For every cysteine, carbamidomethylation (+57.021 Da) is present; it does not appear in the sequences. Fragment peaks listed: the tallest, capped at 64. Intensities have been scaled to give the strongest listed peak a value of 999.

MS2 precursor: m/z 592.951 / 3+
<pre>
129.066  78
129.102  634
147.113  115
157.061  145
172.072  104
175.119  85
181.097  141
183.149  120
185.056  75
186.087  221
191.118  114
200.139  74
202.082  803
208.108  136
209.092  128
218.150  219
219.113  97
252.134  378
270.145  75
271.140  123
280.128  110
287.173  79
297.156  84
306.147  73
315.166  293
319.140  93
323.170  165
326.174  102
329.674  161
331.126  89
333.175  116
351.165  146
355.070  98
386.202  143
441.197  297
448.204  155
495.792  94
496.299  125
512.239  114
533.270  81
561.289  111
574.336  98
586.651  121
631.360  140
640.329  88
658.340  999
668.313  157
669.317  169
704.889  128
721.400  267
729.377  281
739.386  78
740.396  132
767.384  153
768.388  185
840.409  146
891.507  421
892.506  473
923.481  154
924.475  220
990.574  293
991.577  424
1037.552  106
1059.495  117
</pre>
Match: SNIAFGQSDQAPLDDAK (secure)
Mods: none; Calculated monoisotopic mass: 1775.8326 Da; Backbone bonds with an ion: 12 of 16; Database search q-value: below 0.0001; Protein's organism: Streptococcus mutans; Measured neutral mass: 1775.831 Da
Fragment matches:
y1: 147.113
y2: 218.150
y3: 333.175
y4: 448.204
y5: 561.289
y6: 658.340
y6^2: 329.674
y7: 729.377
y10: 1059.495
b2: 202.082
b3: 315.166
b4: 386.202
b5: 533.270
y1-18: 129.102
y2-18: 200.139
y6-18: 640.329
y8-17: 840.409
b2-17: 185.056
b3-18: 297.156
a3: 287.173
int. QSD: 331.126
int. PLDD: 441.197

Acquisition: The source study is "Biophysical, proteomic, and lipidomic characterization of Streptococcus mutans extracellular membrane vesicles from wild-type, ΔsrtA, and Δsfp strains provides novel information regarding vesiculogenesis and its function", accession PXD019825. The biological material was derived from Streptococcus mutans serotype C. Conditions of this sample: material: cytoplasmic membrane; medium: Terleckyj defined medium; genotype: srtA deletion. Digestion protease: trypsin. The spectra were recorded on Q Exactive HF.